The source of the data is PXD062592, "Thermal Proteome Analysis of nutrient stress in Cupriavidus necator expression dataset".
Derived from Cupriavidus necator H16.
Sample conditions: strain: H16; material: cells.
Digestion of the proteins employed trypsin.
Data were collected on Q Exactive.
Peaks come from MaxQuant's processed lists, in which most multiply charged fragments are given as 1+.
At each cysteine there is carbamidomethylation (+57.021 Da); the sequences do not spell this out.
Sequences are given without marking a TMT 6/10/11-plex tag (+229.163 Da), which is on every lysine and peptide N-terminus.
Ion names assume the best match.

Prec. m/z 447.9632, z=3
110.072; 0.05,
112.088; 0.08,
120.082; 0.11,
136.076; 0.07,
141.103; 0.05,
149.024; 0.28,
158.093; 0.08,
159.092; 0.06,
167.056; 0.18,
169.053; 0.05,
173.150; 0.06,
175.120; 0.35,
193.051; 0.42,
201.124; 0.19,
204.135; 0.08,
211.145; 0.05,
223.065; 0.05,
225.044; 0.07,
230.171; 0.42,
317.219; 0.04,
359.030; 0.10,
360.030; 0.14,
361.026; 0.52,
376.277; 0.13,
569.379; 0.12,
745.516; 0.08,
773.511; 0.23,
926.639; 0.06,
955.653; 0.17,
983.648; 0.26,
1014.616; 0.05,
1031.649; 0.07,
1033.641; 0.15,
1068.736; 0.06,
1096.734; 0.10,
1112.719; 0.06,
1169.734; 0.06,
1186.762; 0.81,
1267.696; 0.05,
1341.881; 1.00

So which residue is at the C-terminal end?
Arginine, symbol R.

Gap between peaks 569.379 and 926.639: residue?
The observed gap, 357.260, agrees with the residue mass of lysine (K) with a TMT 6/10/11-plex tag, 357.258.

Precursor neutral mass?
1340.868 Da, from (m/z − 1.00728) × 3.

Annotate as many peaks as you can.
y1+ (175.120) | y5+ (569.379) | y6+ (926.639) | b2+ (773.511) | b4+ (983.648) | b5+ (1096.734) | y1-NH3+ (158.093) | a2+ (745.516) | a4+ (955.653) | a5+ (1068.736) | precursor+ (1341.881) | immonium R-NH3 (112.088) | immonium W (159.092) | intact tag (230.171)

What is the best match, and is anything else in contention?
WKPIIAR (confident, 99%)